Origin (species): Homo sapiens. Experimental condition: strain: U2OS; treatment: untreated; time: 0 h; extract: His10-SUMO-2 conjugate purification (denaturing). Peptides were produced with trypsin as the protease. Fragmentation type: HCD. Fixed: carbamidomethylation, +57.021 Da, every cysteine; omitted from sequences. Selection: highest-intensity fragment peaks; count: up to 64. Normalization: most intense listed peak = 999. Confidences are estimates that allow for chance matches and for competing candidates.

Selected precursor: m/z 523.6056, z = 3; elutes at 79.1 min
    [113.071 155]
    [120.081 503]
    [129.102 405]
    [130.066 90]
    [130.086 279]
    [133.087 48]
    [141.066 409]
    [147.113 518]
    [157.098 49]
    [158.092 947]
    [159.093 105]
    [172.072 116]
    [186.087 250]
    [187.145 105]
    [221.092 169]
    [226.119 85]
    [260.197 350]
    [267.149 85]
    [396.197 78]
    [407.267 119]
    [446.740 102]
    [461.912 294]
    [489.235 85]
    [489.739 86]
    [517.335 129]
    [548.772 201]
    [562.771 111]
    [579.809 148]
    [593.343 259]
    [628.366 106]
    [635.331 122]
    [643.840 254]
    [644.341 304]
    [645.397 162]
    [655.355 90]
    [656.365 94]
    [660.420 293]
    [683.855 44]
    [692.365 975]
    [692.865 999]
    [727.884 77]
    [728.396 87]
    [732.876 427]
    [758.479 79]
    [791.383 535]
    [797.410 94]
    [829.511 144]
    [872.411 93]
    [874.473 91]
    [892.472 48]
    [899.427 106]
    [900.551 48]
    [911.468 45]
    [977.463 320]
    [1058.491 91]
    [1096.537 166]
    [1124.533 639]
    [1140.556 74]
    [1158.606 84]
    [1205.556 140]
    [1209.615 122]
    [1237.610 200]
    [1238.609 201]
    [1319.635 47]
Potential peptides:
#1 NAPQFRFDWFIK (confidence 99%)
PTMs: none; Chemical formula: C77H105N19O17; Calculated monoisotopic mass: 1567.7936 Da; Backbone bonds with an ion: 8 of 11; From protein: SWI/SNF-related matrix-associated actin-dependent regulator of chromatin subfamily A member 1 (SMARCA1, P28370); Residues the ladder does not order: F5-D8
Matched peaks:
120.081: imm(F)
129.102: y1-H2O
130.086: y1-NH3
147.113: y1
158.092: a2
159.093: imm(W)
186.087: b2
260.197: y2
407.267: y3
461.912: y10³⁺
579.809: y8²⁺
593.343: y4
635.331: y9-NH3²⁺
643.840: y9²⁺
644.341: y9²⁺ M+1
683.855: y10-NH3²⁺
692.365: y10²⁺
692.865: y10²⁺ M+1
727.884: y11²⁺
791.383: int PQFRFD
1158.606: y8